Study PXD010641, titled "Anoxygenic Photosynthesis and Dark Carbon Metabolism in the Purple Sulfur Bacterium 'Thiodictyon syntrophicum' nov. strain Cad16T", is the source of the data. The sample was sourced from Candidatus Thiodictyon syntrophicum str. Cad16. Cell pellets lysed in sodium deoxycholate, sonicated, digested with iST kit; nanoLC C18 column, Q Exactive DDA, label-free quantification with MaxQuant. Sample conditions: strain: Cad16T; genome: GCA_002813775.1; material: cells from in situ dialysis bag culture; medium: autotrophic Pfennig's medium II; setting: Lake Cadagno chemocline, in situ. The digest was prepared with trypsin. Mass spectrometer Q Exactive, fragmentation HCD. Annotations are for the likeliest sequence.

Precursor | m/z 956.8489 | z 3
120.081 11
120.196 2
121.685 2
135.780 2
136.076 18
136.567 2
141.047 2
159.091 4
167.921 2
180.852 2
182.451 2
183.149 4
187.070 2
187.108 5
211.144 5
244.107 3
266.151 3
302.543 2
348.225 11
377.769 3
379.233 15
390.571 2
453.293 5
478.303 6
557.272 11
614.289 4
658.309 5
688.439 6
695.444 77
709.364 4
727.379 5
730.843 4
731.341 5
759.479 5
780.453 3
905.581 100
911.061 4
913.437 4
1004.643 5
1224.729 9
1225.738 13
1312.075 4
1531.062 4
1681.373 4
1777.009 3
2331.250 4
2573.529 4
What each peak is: 120.081 = immonium F, 136.076 = immonium Y, 159.091 = immonium W, 183.149 = int(PL-CO), 187.070 = int(GE), 211.144 = int(PL), 244.107 = int(GW), 266.151 = int(PPA), 348.225 = y7++, 379.233 = int(LPPA), 453.293 = y9++, 478.303 = int(PPAIV), 557.272 = b5, 614.289 = b6, 695.444 = y7, 709.364 = b7-H2O, 727.379 = b7, 905.581 = y9, 913.437 = b9, 1004.643 = y10, 1224.729 = y12, 1225.738 = y12 13C
Possible identities:
1. EALGWGLGEGQSFAGALGYVPLPPAIVAK (90%)
Modifications: none; Monoisotopic mass: 2867.5222 Da; Precursor error: +0.9 ppm; Backbone bonds with an ion: 8 of 28; Species: Candidatus Thiodictyon; Neutral mass: 2867.525 Da; Residues whose order the peaks leave open: E1-W5, G8-E9, G10-L17, G18-Y19, P21-L22, P23-K29